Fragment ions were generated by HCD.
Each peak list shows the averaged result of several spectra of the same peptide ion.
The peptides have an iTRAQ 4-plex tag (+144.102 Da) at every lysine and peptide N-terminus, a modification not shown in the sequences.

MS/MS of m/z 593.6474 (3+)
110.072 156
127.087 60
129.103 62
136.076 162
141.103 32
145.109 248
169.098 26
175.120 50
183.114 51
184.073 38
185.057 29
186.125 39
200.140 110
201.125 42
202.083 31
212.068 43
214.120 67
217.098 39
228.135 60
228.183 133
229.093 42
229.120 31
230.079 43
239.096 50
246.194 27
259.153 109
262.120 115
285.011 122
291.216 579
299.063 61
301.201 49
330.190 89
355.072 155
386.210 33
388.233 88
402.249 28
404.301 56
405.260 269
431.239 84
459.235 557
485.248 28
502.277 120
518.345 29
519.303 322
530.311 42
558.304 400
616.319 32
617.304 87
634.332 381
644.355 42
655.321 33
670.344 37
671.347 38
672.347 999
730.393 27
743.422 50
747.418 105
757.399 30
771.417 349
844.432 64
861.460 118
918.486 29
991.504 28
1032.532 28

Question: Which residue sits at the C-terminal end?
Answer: Lysine [K].

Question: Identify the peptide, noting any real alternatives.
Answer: NAEVNVFNIDNNK
Match confidence: very strong
Close rivals: nothing close

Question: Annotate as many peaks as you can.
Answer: 672.347 [b5], 291.216 [y1], 459.235 [b3], 558.304 [b4], 634.332 [y4], 771.417 [b6], 519.303 [y3], 405.260 [y2], 145.109 [whole tag], 502.277 [y3-NH3], 861.460 [y6], 262.120 [int(FN)], 200.140 [int(NI-CO)], 259.153 [b1], 747.418 [y5], 330.190 [b2], 388.233 [y2-NH3], 617.304 [y4-NH3], 214.120 [int(VN)], 844.432 [y6-NH3], 228.135 [int(NI)], 743.422 [a6], 230.079 [int(DN)], 229.093 [int(NN)], 530.311 [a4], 644.355 [a5], 201.125 [int(EV-CO)], 186.125 [int(VN-CO)], 655.321 [b5-NH3], 616.319 [y4-H2O], 202.083 [int(DN-CO)], 229.120 [int(EV)], 918.486 [b7], 1032.532 [b8], 991.504 [y7-NH3], 730.393 [y5-NH3]

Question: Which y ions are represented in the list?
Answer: y1, y2, y3, y4, y5 and y6.

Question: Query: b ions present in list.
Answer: b1, b2, b3, b4, b5, b6, b7 and b8.

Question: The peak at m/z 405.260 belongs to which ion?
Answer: The annotation at m/z 405.260 is y2, which stands for the last 2 residues (NK), charge 1+.